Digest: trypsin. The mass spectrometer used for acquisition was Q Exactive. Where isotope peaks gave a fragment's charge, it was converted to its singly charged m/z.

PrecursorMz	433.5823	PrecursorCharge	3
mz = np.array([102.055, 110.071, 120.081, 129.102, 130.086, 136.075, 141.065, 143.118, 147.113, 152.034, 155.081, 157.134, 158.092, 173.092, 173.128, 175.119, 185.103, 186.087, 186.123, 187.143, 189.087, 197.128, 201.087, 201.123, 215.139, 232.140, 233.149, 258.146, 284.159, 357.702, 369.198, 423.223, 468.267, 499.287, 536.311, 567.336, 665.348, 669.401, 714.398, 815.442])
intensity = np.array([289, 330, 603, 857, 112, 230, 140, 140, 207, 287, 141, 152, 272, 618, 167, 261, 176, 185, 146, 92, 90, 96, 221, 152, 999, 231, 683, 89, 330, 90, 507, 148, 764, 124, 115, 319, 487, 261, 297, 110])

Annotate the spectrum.
175.119 [y1+ +R] | 232.140 [y2+ +G] | 369.198 [y3+ +H] | 185.103 [y3++] | 468.267 [y4+ +V] | 567.336 [y5+ +V] | 714.398 [y6+ +F] | 357.702 [y6++] | 815.442 [y7+ +T] | 186.087 [b2+ +NA] | 158.092 [a2+] | 110.071 [immonium H] | 120.081 [immonium F]

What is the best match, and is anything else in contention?
NAGKLTFVVHGR
Confidence: 99%
Alternative assignments: none close

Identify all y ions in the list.
y1, y2, y3, y4, y5, y6 and y7.